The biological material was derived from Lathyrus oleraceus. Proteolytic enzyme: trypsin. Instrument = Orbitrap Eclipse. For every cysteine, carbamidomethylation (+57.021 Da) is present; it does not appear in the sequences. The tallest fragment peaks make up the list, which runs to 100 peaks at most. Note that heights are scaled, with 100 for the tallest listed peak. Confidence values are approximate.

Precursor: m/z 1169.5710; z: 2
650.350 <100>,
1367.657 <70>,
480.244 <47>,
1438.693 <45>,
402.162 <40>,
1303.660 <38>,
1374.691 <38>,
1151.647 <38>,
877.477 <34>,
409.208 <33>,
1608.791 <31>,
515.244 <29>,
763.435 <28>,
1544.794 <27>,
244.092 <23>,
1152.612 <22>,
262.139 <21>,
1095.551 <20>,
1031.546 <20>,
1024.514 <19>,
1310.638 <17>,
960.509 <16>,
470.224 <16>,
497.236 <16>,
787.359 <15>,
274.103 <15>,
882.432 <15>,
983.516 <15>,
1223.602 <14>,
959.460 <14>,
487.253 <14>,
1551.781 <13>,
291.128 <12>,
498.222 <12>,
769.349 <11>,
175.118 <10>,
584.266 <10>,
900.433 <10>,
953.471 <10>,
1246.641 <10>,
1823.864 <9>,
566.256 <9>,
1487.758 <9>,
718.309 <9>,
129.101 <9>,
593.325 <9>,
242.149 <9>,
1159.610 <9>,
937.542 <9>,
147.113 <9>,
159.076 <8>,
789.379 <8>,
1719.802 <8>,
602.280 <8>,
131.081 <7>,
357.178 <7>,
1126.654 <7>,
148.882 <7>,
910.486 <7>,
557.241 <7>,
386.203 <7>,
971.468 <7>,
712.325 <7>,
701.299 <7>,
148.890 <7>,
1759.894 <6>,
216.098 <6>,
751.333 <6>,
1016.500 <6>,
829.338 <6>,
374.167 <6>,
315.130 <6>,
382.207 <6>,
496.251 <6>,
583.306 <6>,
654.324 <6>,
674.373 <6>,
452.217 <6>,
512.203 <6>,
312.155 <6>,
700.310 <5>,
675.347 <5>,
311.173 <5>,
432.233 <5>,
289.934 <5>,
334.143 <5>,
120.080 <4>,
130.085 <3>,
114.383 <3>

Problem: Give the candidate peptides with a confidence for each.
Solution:
#1 SADQLSQGLAGSQAM[+15.9949]NIGLAFDK (prob. 99%)

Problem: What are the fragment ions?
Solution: [(120.080, "F immonium"), (129.101, "y1-H2O+"), (130.085, "y1-NH3+"), (131.081, "a2+"), (147.113, "y1+"), (159.076, "b2+"), (216.098, "SQ internal"), (242.149, "QL internal"), (244.092, "DQ internal"), (262.139, "y2+"), (274.103, "b3+"), (315.130, "ADQ internal"), (357.178, "DQL internal"), (374.167, "a4+"), (386.203, "LSQG internal"), (402.162, "b4+"), (409.208, "y3+"), (480.244, "y4+"), (487.253, "a5+"), (497.236, "b5-H2O+"), (498.222, "b5-NH3+"), (515.244, "b5+"), (584.266, "b6-H2O+"), (593.325, "y5+"), (602.280, "b6+"), (650.350, "y6+"), (712.325, "b7-H2O+"), (763.435, "y7+"), (769.349, "b8-H2O+"), (787.359, "b8+"), (877.477, "y8+"), (882.432, "b9-H2O+"), (900.433, "b9+"), (953.471, "b10-H2O+"), (960.509, "y9-CH4SO+"), (971.468, "b10+"), (1024.514, "y9+"), (1031.546, "y10-CH4SO+"), (1095.551, "y10+"), (1159.610, "y11-CH4SO+"), (1223.602, "y11+"), (1246.641, "y12-CH4SO+"), (1303.660, "y13-CH4SO+"), (1310.638, "y12+"), (1367.657, "y13+"), (1374.691, "y14-CH4SO+"), (1438.693, "y14+"), (1544.794, "y16-CH4SO+"), (1551.781, "y15+"), (1608.791, "y16+"), (1759.894, "y18-CH4SO+")]

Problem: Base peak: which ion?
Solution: Assignment for m/z 650.350: y6+, i.e. the last 6 residues (GLAFDK), charge 1+.